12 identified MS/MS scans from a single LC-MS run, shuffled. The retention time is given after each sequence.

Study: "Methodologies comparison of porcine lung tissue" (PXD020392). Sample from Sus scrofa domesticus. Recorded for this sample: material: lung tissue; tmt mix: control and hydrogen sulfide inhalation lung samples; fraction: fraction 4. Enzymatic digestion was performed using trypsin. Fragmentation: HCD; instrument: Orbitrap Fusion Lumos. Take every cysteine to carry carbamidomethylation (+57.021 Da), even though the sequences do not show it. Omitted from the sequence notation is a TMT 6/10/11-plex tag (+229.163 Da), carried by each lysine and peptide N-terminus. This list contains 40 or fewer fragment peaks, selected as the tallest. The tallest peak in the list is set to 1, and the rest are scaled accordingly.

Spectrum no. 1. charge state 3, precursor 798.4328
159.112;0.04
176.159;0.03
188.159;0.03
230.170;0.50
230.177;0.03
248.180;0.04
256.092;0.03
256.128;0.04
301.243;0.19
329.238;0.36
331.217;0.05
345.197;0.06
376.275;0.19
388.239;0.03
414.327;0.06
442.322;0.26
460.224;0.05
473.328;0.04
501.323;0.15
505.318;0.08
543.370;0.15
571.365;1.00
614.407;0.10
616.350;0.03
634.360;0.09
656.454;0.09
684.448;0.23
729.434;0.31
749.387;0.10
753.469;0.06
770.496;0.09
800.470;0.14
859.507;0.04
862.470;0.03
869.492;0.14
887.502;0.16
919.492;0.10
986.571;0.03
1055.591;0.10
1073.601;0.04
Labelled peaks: y1 = 376.275, y2 = 505.318, y3 = 634.360, y4 = 749.387, y5 = 862.470, y6 = 919.492, b1 = 331.217, b2 = 388.239, b3 = 501.323, b4 = 614.407, b5 = 729.434, b6 = 800.470, b7 = 887.502, b8 = 986.571, b9 = 1073.601, y3-H2O = 616.350, b7-H2O = 869.492, b9-H2O = 1055.591, a3 = 473.328, a7 = 859.507, cleaved tag = 230.170
Sequence: TGLLDASVSVSSQGLDEEK
Confidence in the match: 99%
Alternatives: none
tR = 133.6 min

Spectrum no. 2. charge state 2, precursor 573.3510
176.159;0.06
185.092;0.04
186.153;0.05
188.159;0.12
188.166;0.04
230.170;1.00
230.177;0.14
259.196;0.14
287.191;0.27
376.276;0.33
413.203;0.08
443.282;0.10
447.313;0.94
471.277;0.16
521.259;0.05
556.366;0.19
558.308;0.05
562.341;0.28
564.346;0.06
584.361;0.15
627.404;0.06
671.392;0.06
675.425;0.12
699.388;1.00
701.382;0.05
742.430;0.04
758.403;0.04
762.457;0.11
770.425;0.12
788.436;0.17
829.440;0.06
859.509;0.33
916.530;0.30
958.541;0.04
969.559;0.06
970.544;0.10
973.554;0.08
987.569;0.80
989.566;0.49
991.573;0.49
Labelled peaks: y1 = 376.276, y2 = 447.313, y3 = 562.341, y4 = 675.425, y5 = 762.457, y6 = 859.509, b1 = 287.191, b3 = 471.277, b4 = 584.361, b5 = 699.388, b6 = 770.425, a1 = 259.196, a3 = 443.282, a4 = 556.366, a5 = 671.392, a6 = 742.430, p-H2O++ = 564.346, internal PS = 185.092, internal PSLD = 413.203, cleaved tag = 230.170
Sequence: GPSLDAK
Confidence in the match: 99%
Alternatives: none
tR = 67.5 min

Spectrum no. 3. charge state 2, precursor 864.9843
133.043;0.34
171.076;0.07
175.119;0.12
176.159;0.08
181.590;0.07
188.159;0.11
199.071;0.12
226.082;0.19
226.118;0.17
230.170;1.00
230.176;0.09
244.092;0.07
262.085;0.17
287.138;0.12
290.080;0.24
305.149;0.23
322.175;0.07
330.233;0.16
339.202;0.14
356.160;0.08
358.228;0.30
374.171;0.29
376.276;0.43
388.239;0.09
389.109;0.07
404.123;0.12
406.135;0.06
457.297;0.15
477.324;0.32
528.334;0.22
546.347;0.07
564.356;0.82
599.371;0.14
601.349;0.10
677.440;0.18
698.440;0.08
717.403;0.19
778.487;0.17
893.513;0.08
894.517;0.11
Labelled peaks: y1 = 175.119, y6 = 717.403, b1 = 358.228, b2 = 457.297, b3 = 528.334, b4 = 599.371, b5 = 698.440, a1 = 330.233, cleaved tag = 230.170
Sequence: QVAAVGQEPQLFGR
Confidence in the match: 99%
Alternatives: none
tR = 112.8 min

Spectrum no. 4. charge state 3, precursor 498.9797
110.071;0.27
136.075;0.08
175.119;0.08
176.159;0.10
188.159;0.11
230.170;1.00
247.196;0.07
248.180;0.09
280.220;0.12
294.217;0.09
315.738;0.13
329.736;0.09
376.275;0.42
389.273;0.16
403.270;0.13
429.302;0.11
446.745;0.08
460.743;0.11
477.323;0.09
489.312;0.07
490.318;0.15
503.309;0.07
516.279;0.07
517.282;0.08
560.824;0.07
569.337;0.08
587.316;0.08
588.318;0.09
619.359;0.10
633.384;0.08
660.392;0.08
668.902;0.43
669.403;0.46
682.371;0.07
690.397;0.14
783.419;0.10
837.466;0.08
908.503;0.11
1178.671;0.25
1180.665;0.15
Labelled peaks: y1 = 376.275, y2 = 490.318, y3 = 619.359, y4 = 690.397, y5 = 837.466, y6 = 908.503, b1++ = 294.217, b2++ = 329.736, b3++ = 403.270, b5++ = 503.309, cleaved tag = 230.170
Sequence: KAFAENK
Confidence in the match: 99%
Alternatives: none
tR = 63.6 min

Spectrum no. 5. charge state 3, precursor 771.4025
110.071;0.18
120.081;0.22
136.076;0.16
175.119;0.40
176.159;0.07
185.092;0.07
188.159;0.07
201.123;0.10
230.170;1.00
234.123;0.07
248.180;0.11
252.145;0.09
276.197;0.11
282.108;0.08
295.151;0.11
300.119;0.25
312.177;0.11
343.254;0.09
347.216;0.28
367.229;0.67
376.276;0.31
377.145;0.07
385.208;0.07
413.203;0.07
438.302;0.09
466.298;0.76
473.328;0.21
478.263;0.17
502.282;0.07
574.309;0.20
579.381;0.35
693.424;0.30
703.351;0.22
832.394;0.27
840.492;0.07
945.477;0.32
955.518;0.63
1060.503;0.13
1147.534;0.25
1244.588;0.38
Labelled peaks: y1 = 175.119, y2 = 312.177, y4 = 574.309, y5 = 703.351, y6 = 832.394, y7 = 945.477, y8 = 1060.503, y9 = 1147.534, y10 = 1244.588, b1 = 367.229, b2 = 466.298, b3 = 579.381, b4 = 693.424, b4++ = 347.216, b5 = 840.492, b6 = 955.518, b6++ = 478.263, y2-NH3 = 295.151, a2 = 438.302, internal PS = 185.092, internal PSD-H2O = 282.108, internal PSD = 300.119, internal NFD = 377.145, internal DLPS = 413.203, H immonium = 110.071, F immonium = 120.081, Y immonium = 136.076, cleaved tag = 230.170
Sequence: HVINFDLPSDIEEYVHR
Confidence in the match: 99%
Alternatives: none
tR = 140.7 min

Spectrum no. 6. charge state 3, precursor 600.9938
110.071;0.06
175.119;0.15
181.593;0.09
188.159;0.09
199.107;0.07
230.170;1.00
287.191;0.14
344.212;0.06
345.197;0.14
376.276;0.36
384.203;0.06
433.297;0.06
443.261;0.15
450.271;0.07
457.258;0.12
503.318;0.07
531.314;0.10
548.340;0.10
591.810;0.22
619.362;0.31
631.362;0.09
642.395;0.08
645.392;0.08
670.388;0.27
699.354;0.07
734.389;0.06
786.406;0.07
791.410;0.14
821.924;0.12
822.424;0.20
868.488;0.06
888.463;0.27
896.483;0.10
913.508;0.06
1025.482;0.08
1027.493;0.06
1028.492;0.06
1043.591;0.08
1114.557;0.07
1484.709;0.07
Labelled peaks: y1 = 376.276, y4 = 619.362, y5 = 734.389, y6 = 791.410, y7 = 888.463, y9 = 1114.557, b1 = 287.191, b3 = 531.314, b4++ = 344.212, b6 = 913.508, b6++ = 457.258, b9++ = 591.810, b4-NH3 = 670.388, b6-NH3 = 896.483, a3 = 503.318, cleaved tag = 230.170
Sequence: GPFRPEPGDGGEK
Confidence in the match: 99%
Alternatives: none
tR = 69.2 min

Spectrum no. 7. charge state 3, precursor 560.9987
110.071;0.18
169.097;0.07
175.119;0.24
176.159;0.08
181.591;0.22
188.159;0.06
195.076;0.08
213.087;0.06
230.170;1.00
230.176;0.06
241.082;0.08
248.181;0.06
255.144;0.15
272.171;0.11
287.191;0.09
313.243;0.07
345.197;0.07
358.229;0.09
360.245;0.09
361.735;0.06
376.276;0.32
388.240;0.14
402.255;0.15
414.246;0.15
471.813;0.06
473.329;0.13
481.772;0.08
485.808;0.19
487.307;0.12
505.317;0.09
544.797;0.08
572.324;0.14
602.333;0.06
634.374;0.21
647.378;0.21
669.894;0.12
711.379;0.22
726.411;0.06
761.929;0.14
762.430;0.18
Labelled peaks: y1 = 175.119, y2 = 272.171, y4 = 414.246, y7 = 711.379, y10++ = 647.378, b1 = 287.191, b2 = 388.240, b5++ = 485.808, b8++ = 634.374, b9++ = 669.894, y2-NH3 = 255.144, a2 = 360.245, cleaved tag = 230.170
Sequence: GTPQKPAEAAPR
Confidence in the match: 99%
Alternatives: none
tR = 50.7 min

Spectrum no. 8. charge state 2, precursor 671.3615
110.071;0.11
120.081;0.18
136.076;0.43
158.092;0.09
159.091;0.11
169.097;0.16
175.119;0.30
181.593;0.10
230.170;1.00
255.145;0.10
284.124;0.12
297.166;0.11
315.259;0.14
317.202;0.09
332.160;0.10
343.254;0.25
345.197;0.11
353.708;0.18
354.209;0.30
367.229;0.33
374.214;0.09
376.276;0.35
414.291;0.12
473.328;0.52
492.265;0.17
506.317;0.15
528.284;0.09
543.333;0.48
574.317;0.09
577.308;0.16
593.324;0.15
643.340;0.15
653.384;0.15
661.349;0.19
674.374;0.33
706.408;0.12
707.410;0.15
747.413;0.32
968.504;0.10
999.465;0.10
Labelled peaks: y1 = 175.119, y3 = 374.214, y7 = 999.465, b1 = 343.254, b2 = 506.317, b3 = 653.384, b5 = 968.504, y1-NH3 = 158.092, a1 = 315.259, F immonium = 120.081, Y immonium = 136.076, W immonium = 159.091, cleaved tag = 230.170
Sequence: IYFWEAQR
Confidence in the match: 99%
Alternatives: none
tR = 132.4 min

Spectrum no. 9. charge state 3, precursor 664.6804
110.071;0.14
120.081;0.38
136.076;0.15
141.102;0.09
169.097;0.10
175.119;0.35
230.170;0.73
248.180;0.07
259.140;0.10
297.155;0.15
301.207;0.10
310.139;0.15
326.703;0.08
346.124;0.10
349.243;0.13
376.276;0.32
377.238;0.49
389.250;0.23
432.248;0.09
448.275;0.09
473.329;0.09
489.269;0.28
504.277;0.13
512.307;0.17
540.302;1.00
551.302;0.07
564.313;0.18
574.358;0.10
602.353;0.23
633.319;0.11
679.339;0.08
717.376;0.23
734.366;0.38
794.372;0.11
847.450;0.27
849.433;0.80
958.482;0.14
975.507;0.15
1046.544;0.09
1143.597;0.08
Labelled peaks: y1 = 175.119, y3 = 389.250, y4 = 504.277, y5 = 633.319, y6 = 734.366, y7 = 847.450, y8 = 975.507, y9 = 1046.544, y10 = 1143.597, b1 = 377.238, b2 = 540.302, b5 = 849.433, y2-NH3 = 259.140, y8-NH3 = 958.482, a1 = 349.243, a2 = 512.307, internal PA-CO = 141.102, internal PA = 169.097, internal PAQ = 297.155, internal PPD = 310.139, internal TED = 346.124, F immonium = 120.081, Y immonium = 136.076, cleaved tag = 230.170
Sequence: FYPPDPAQLTEDITR
Confidence in the match: 99%
Alternatives: none
tR = 153.2 min

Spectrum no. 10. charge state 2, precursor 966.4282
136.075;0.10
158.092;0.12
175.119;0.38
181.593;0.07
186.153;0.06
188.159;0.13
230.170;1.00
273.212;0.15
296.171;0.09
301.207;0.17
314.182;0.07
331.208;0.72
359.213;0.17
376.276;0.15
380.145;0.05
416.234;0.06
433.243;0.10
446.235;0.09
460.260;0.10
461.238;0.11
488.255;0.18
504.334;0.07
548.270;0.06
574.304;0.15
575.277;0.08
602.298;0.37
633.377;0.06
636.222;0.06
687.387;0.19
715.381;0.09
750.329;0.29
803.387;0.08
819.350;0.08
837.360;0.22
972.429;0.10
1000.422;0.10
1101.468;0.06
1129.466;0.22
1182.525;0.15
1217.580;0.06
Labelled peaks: y1 = 175.119, y3 = 331.208, y4 = 446.235, y5 = 575.277, y7 = 803.387, y10 = 1182.525, b1 = 301.207, b2 = 461.238, b3 = 548.270, b5 = 750.329, b6 = 837.360, b7 = 1000.422, b8 = 1129.466, y1-NH3 = 158.092, y3-NH3 = 314.182, b6-H2O = 819.350, a1 = 273.212, a2 = 433.243, a7 = 972.429, a8 = 1101.468, internal SYE = 380.145, Y immonium = 136.075, cleaved tag = 230.170
Sequence: ACSSDSYEVEEDGVR
Confidence in the match: 99%
Alternatives: none
tR = 77.4 min

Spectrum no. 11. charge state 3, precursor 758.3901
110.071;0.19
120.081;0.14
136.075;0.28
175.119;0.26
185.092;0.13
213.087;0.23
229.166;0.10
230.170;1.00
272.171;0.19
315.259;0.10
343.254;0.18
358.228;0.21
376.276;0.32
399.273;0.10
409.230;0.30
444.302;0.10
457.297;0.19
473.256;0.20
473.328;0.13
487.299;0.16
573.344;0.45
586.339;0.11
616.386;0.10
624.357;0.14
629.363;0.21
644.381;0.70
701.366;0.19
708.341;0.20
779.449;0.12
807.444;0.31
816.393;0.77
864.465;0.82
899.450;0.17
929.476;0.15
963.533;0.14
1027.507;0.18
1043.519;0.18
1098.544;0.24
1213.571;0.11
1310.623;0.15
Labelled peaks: y1 = 175.119, y5 = 487.299, y6 = 624.357, y9 = 899.450, y11 = 1027.507, y12 = 1098.544, y13 = 1213.571, y14 = 1310.623, b1 = 343.254, b2 = 444.302, b3 = 573.344, b4 = 644.381, b5 = 807.444, b6 = 864.465, b7 = 963.533, a1 = 315.259, a4 = 616.386, a5 = 779.449, internal PD-CO = 185.092, internal PD = 213.087, H immonium = 110.071, Y immonium = 136.075, cleaved tag = 230.170
Sequence: LTEAYGVPDAGAGSMHAALGR
Confidence in the match: 99%
Alternatives: none
Likely co-fragmented peptide: ENIDDLNMEFNPSDHPR [z=3] - y2 = 272.171, y3 = 409.230, b2 = 473.256, b3 = 586.339, b4 = 701.366, y6 = 708.341, b5 = 816.393, b6 = 929.476, b7 = 1043.519
tR = 117.2 min

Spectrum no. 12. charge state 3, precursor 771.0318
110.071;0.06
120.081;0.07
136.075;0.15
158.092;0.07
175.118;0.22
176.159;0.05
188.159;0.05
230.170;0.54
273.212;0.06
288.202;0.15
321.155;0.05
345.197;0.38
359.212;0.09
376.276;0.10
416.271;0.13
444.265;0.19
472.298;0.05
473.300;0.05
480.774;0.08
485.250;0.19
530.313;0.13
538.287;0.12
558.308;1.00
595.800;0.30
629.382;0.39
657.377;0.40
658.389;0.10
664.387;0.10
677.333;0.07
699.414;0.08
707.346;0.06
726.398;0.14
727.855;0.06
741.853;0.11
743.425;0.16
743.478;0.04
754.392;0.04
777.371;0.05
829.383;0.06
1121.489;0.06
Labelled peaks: y1 = 175.118, y3 = 485.250, y7 = 829.383, y9 = 1121.489, b4++ = 480.774, b5++ = 538.287, b6++ = 595.800, b7++ = 677.333, b8++ = 741.853, b9++ = 777.371, y1-NH3 = 158.092, y2-NH3 = 321.155, F immonium = 120.081, Y immonium = 136.075, cleaved tag = 230.170
Sequence: KEEDDDYEAASDFYR
Confidence in the match: 99%
Alternatives: none
tR = 102.9 min